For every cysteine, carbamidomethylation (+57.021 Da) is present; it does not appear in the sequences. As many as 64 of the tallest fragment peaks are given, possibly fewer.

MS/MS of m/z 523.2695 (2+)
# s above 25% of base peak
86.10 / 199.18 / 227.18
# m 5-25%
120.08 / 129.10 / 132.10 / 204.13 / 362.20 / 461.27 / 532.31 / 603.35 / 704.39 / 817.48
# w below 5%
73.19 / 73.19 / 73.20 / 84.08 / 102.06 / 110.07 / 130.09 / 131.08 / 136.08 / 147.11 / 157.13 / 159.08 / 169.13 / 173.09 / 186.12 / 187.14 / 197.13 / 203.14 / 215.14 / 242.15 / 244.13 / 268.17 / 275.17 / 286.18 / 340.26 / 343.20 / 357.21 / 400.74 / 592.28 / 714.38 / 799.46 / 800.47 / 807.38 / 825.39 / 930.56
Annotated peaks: none made
Top hit: no reliable match

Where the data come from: The specimen is from Nematostella vectensis. Proteins were digested with trypsin. The instrument in this experiment was Q Exactive. Peaks come from MaxQuant's processed lists, in which most multiply charged fragments are given as 1+.